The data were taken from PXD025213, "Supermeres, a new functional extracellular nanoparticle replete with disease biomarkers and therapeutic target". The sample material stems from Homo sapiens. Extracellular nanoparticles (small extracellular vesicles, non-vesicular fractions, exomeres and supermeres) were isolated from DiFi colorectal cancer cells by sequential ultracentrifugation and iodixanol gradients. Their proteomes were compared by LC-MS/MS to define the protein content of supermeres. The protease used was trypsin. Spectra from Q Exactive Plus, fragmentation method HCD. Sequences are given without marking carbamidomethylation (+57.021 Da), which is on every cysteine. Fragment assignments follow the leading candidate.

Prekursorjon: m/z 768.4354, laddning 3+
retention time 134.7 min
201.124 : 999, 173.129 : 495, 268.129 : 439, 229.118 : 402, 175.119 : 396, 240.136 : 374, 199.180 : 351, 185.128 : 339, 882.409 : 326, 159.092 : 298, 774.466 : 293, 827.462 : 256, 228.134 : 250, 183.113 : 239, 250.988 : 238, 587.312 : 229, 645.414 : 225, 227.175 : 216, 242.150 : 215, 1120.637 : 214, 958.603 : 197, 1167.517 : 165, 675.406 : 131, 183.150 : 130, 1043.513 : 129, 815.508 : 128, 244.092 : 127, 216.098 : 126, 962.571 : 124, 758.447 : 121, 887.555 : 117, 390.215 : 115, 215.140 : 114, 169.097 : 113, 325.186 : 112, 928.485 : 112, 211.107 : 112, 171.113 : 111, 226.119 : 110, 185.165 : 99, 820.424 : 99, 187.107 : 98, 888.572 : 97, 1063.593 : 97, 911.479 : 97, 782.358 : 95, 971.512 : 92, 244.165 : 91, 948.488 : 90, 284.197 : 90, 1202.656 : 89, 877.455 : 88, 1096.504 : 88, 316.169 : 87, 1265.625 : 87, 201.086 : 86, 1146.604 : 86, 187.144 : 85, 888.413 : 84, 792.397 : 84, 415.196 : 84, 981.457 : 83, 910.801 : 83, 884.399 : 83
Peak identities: [(187.144, "y3^2+ +LIK"), (675.406, "y6 +NTS"), (774.466, "y7 +V"), (887.555, "y8 +L"), (958.603, "y9 +A"), (229.118, "b2 +EV"), (211.107, "b2-H2O"), (268.129, "b3-H2O"), (971.512, "b10-H2O"), (201.124, "a2"), (228.134, "internal GLG"), (284.197, "internal LGL")]
Possible peptides:
- EVGYSGLGLLLNEALVNTSLIK (good, 90%)
Molecular formula: C104H175N25O33
Calculated monoisotopic mass: 2302.2784 Da
Precursor mass error: +2.6 ppm
Share of listed intensity explained: 28%
From protein: Neurobeachin-like protein 1 (NBEAL1, Q6ZS30)
Precursor neutral mass: 2302.284 Da